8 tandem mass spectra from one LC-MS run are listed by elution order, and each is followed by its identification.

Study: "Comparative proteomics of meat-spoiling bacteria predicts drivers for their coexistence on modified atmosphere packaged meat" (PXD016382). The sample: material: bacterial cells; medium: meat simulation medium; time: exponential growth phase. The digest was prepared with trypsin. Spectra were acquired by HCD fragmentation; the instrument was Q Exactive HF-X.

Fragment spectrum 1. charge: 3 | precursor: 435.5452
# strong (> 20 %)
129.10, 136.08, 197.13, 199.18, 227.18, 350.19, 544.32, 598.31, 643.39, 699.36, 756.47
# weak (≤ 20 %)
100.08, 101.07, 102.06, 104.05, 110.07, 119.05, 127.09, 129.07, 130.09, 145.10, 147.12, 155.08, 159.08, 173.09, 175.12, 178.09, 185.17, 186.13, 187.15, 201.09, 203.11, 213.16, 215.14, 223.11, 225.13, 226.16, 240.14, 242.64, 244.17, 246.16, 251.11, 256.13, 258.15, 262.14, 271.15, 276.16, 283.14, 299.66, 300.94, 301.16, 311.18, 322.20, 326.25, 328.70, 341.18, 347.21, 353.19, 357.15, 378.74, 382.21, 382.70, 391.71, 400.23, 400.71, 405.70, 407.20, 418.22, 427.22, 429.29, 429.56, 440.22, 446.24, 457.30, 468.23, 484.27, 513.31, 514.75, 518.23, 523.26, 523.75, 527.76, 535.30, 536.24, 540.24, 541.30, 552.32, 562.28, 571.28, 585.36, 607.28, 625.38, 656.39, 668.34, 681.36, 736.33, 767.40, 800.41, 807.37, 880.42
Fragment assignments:
- 102.06: imm E
- 129.10: y1-H2O
- 130.09: y1-NH3
- 136.08: imm Y
- 147.12: y1
- 223.11: a2
- 251.11: b2
- 262.14: y2
- 527.76: y9(2+)
- 540.24: y4
- 562.28: y10-H2O(2+)
- 571.28: y10(2+)
- 668.34: y5
- 767.40: y6
Candidate: YSGTEVKYDDK, probability 90%
Modifications: none | Intensity explained: 17% | Order taken from the database: G3-E5, Y8-D9

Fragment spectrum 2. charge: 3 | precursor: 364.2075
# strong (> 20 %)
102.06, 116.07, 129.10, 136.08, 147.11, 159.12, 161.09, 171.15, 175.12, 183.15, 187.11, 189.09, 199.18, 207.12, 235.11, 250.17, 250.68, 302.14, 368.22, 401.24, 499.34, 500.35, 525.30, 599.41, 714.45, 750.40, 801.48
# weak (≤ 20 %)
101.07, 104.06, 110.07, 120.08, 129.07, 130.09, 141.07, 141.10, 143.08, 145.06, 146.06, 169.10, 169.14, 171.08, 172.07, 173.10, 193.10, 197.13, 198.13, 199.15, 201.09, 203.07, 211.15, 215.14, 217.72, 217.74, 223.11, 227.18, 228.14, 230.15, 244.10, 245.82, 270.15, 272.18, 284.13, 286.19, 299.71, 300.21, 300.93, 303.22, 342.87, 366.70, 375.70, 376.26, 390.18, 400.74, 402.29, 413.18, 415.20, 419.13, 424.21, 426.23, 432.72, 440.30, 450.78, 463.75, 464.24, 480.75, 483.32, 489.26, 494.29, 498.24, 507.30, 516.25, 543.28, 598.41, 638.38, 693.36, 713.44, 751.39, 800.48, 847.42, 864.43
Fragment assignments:
- 102.06: imm E
- 104.06: imm M
- 129.10: y1-H2O
- 130.09: y1-NH3
- 147.11: y1
- 199.18: a2
- 227.18: b2
- 366.70: y7-H2O(2+)
- 375.70: y7(2+)
- 376.26: y3
- 424.21: y8-NH3(2+)
- 432.72: y8(2+)
- 463.75: b9-H2O(2+)
- 464.24: b9-NH3(2+)
- 480.75: y9-NH3(2+)
- 489.26: y9(2+)
- 507.30: y4
- 693.36: y6
- 750.40: y7
- 847.42: y8-NH3
- 864.43: y8
Candidate: LLNGGEMTKK, probability 90%
Modifications: none | Intensity explained: 16% | Order taken from the database: G5-E6, T8-K9

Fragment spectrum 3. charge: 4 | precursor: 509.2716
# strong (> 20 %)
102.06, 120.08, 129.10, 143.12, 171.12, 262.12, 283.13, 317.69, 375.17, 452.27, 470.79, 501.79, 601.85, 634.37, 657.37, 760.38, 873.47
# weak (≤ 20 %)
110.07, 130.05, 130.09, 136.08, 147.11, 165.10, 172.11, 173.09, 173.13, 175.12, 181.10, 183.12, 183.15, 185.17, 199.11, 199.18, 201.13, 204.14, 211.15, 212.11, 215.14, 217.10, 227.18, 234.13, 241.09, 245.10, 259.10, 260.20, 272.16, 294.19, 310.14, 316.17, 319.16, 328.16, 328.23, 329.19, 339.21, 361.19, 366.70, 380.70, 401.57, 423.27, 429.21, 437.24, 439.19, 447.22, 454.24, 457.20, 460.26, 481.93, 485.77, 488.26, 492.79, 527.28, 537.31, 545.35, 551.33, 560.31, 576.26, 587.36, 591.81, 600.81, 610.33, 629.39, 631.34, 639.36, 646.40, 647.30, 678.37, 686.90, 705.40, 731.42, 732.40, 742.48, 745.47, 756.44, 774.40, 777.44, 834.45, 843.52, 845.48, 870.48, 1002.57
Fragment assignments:
- 102.06: imm E
- 110.07: imm H
- 129.10: y1-H2O
- 130.09: y1-NH3
- 136.08: imm Y
- 147.11: y1
- 260.20: y2
- 310.14: PTE-H2O internal
- 317.69: y5(2+)
- 328.16: PTE internal
- 375.17: PNY internal
- 380.70: b7(2+)
- 423.27: y3
- 437.24: b8(2+)
- 457.20: PTEE internal
- 485.77: b9(2+)
- 488.26: PNYL internal
- 527.28: b10-H2O(2+)
- 537.31: y4
- 576.26: b5
- 591.81: b11-H2O(2+)
- 600.81: b11(2+)
- 634.37: y5
- 647.30: b6
- 705.40: y6
- 760.38: b7
- 834.45: y7
- 845.48: a8
- 873.47: b8
Candidate: VSDHHAIIPTEEAPNYLK, probability 99%
Modifications: none | Intensity explained: 30% | Order taken from the database: V1-H5, T10-E11

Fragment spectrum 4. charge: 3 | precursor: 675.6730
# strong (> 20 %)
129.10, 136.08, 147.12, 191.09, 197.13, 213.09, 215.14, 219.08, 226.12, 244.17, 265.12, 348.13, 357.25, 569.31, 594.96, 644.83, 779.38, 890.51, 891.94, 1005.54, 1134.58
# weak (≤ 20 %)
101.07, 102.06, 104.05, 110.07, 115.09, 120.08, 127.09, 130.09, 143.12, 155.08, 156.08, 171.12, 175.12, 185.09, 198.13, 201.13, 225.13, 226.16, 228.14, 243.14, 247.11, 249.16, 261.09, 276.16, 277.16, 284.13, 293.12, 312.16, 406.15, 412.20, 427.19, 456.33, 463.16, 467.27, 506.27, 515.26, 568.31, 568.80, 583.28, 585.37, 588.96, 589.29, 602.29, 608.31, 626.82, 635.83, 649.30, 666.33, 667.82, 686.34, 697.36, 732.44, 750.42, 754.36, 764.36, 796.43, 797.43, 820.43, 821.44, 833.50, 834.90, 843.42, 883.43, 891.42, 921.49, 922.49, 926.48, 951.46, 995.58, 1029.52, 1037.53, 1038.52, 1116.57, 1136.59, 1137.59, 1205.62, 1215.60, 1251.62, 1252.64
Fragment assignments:
- 101.07: imm Q
- 102.06: a1
- 104.05: imm M
- 110.07: imm H
- 129.10: y1-H2O
- 130.09: y1-NH3
- 147.12: y1
- 215.14: a2
- 225.13: b2-H2O
- 243.14: b2
- 276.16: y2
- 412.20: PQW internal
- 515.26: y8(2+)
- 594.96: y14(3+)
- 686.34: y11(2+)
- 754.36: PQWVQD internal
- 764.36: y6
- 779.38: y12(2+)
- 834.90: y13-NH3(2+)
- 843.42: y13(2+)
- 883.43: y14-NH3(2+)
- 891.94: y14(2+)
- 1029.52: y8
Candidate: ELPQWVQDHKDELMEK, probability 99%
Modifications: none | Intensity explained: 29% | Order taken from the database: E1-L2, V6-D8, H9-K10, D11-M14

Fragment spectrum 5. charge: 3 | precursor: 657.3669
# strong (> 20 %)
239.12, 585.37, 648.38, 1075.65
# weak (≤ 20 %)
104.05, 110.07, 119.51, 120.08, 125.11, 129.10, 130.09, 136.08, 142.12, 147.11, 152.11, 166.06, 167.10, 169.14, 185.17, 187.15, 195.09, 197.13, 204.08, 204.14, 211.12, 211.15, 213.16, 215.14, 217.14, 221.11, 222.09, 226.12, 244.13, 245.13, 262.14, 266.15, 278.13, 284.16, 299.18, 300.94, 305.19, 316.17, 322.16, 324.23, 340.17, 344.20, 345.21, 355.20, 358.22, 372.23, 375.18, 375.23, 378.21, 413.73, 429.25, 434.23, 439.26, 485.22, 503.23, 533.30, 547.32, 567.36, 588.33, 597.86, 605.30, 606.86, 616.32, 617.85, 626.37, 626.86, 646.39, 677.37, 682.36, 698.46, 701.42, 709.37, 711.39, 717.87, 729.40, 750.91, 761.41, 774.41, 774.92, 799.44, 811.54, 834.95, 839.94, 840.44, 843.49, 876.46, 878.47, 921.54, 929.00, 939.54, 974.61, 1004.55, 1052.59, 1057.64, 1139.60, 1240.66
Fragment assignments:
- 120.08: imm F
- 129.10: y1-H2O
- 130.09: y1-NH3
- 136.08: imm Y
- 147.11: y1
- 187.15: a2
- 197.13: b2-H2O
- 204.14: y2
- 215.14: b2
- 284.16: b3-H2O
- 305.19: y3
- 355.20: b4-H2O
- 434.23: y4
- 547.32: y5
- 646.39: y6
- 677.37: y12(2+)
- 750.91: y13(2+)
- 761.41: y7
- 799.44: y14(2+)
- 834.95: y15(2+)
- 878.47: y16(2+)
- 929.00: y17(2+)
- 1139.60: y10
- 1240.66: y11
Candidate: LTSAPFLTSYKDVLETGK, probability 99%
Modifications: none | Intensity explained: 17% | Order taken from the database: S9-K11
Probable second peptide in the scan: THTYLLPLLDK/2 at m/z 657.39, with b2 239.12, y2 262.14, b3 340.17, y3 375.23, b4 503.23, y5 585.37, b5 616.32, y6 698.46, b6 729.40, y7 811.54, b8 939.54, y8 974.61, y9 1075.65

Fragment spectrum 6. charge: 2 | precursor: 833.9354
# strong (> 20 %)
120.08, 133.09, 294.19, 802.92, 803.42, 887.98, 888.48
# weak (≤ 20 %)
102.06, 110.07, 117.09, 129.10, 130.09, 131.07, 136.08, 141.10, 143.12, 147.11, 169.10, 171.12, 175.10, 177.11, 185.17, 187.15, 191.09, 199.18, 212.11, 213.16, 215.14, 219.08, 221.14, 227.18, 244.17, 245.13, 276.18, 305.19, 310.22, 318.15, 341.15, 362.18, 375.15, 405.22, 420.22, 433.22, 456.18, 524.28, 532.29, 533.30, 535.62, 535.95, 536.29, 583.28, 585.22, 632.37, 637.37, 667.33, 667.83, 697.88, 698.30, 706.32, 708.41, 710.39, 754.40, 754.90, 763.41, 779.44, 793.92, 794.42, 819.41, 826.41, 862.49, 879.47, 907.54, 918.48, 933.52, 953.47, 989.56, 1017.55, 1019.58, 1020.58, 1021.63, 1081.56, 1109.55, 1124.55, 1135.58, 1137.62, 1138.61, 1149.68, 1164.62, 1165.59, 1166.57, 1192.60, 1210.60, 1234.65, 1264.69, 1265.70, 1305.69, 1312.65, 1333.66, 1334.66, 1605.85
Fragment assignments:
- 129.10: y1-H2O
- 130.09: y1-NH3
- 147.11: y1
- 187.15: a2
- 215.14: b2
- 305.19: y3
- 362.18: b3
- 420.22: y4
- 532.29: b5
- 533.30: y5
- 632.37: y6
- 763.41: y7
- 862.49: y8
- 933.52: y9
- 1135.58: y11
- 1234.65: y12
- 1305.69: y13
Candidate: TLM[Oxidation]AVDSAVMVIDSAK, probability 90%
Modifications: oxidation on M3 | Intensity explained: 11% | Order taken from the database: T1-L2, D6-S7, S14-A15
Probable second peptide in the scan: TADRFDIVVFPAPDNESAEYIK/3 at m/z 833.09, with b6 706.32, y6 710.39, b7 819.41, b8 918.48, y8 953.47, b9 1017.55, b10 1164.62, y12 1333.66

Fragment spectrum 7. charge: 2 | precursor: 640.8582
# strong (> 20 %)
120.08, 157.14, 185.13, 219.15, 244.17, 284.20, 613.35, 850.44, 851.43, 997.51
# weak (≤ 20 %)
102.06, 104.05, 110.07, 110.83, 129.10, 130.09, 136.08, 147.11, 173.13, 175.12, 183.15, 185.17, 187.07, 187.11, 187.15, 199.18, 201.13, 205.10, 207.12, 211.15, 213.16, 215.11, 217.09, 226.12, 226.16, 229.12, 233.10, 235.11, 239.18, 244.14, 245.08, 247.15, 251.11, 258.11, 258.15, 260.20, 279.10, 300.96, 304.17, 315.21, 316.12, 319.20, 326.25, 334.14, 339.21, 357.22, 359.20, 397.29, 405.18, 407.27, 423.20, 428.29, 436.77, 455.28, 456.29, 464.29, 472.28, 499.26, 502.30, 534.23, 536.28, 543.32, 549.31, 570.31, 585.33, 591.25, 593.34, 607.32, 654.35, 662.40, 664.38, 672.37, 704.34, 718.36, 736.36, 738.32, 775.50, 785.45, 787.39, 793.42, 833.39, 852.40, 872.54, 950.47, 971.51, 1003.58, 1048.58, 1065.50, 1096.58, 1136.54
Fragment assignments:
- 102.06: imm E
- 120.08: imm F
- 129.10: y1-H2O
- 130.09: y1-NH3
- 147.11: y1
- 157.14: a2
- 185.13: b2
- 185.17: LV-CO internal
- 187.07: GE internal
- 205.10: FG internal
- 213.16: LV internal
- 219.15: VF-CO internal
- 247.15: VF internal
- 258.11: GEA internal
- 260.20: y2
- 284.20: b3
- 304.17: VFG internal
- 334.14: FGE internal
- 405.18: FGEA internal
- 407.27: y3
- 464.29: y4
- 499.26: y9(2+)
- 593.34: y5
- 664.38: y6
- 793.42: y7
- 850.44: y8
- 997.51: y9
- 1096.58: y10
Candidate: ALVFGEAEGFIK, probability 99%
Modifications: none | Intensity explained: 55% | Order taken from the database: A1-L2
Probable second peptide in the scan: DKLVESIADVDEAIM[Oxidation]EK/3 at m/z 641.00, with b3 357.22, y3 423.20, b4 456.29, y4 536.28, b5 585.33, y5 607.32, b6 672.37, y6 736.36, b7 785.45, y8 950.47, b9 971.51, y9 1065.50

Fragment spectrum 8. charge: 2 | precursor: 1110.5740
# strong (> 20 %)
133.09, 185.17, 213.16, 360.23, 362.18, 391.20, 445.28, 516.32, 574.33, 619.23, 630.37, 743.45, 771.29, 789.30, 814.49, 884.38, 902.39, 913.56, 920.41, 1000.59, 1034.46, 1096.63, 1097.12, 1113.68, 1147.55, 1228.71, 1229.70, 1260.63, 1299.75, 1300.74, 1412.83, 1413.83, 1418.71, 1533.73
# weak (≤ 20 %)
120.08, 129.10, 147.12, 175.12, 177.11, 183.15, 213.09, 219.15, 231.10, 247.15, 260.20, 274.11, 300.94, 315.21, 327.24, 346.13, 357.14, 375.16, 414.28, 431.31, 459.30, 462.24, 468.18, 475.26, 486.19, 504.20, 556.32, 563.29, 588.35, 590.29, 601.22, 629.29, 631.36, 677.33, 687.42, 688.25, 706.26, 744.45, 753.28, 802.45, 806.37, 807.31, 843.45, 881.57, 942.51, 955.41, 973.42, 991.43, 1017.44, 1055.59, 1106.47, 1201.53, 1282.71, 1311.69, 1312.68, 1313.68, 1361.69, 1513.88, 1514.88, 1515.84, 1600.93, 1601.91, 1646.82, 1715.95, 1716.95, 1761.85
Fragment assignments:
- 120.08: imm F
- 175.12: y1
- 185.17: a2
- 213.16: b2
- 360.23: b3
- 362.18: FVD internal
- 391.20: y3
- 431.31: a4
- 459.30: b4
- 462.24: y4
- 475.26: IFVD internal
- 556.32: b5-H2O
- 563.29: y5
- 574.33: b5
- 677.33: y6
- 687.42: b6
- 802.45: b7
- 806.37: y7
- 942.51: b9-H2O
- 1017.44: y9-NH3
- 1034.46: y9
- 1055.59: b10-H2O
- 1147.55: y10
- 1260.63: y11
- 1282.71: b12-H2O
- 1300.74: b12
- 1361.69: y12
- 1418.71: y13
- 1533.73: y14
- 1646.82: y15
- 1761.85: y16
Candidate: VIFVDLDGTLLNNENTASER, probability 99%
Modifications: none | Intensity explained: 34% | Order taken from the database: V1-I2, S18-E19
Probable second peptide in the scan: SGETEDSTIADISVALNAGQIK/2 at m/z 1110.06, with y1 147.12, y2 260.20, b3 274.11, b4 375.16, y4 445.28, b5 504.20, y5 516.32, b6 619.23, y6 630.37, b7 706.26, y7 743.45, b8 807.31, y8 814.49, y9 913.56, b10 991.43, y10 1000.59, b11 1106.47, y11 1113.68, y12 1228.71, y13 1299.75, y14 1412.83, y15 1513.88